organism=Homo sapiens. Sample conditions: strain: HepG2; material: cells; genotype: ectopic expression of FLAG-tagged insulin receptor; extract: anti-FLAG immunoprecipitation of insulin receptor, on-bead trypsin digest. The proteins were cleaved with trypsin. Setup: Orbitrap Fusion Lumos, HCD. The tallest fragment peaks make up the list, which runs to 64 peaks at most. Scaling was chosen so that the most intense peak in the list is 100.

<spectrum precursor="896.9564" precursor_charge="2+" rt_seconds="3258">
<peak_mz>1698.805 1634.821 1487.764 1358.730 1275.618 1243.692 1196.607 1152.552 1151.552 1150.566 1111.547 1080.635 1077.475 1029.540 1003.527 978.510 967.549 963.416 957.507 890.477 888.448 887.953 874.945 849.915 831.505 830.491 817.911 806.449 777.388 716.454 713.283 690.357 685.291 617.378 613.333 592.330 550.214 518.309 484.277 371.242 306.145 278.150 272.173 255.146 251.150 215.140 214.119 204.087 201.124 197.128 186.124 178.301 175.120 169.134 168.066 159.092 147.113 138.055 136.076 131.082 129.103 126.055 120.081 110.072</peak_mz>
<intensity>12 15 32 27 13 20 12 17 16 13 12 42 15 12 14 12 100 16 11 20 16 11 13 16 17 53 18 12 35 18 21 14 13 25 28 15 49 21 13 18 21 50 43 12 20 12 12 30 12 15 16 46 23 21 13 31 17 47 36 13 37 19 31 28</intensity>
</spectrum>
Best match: [Carbamidomethyl]-TFEDYLHNVVFVPR (fairly high, 85%); alternatively something unlisted (very low, 15%)
PTMs: carbamidomethylation on the N-terminus
Calculated monoisotopic mass: 1791.8944 Da
Precursor mass error: +2.1 ppm
Intensity explained: 61%
Backbone bonds with an ion: 13 of 13
Residues the ladder does not order: none
Explained peaks:
175.12,y1
272.17,y2
371.24,y3
518.31,y4
617.38,y5
716.45,y6
830.49,y7
967.55,y8
484.28,y8(2+)
1080.64,y9
1243.69,y10
1358.73,y11
1487.76,y12
1634.82,y13
817.91,y13(2+)
306.15,b2
550.21,b4
713.28,b5
963.42,b7
1077.48,b8
1275.62,b10
255.15,y2-NH3
131.08,a1
278.15,a2
887.95,prec-H2O(2+)
888.45,prec-NH3(2+)
169.13,VP-CO internal
186.12,NV-CO internal
197.13,VP internal
214.12,NV internal
251.15,LH internal
110.07,H immonium
120.08,F immonium
136.08,Y immonium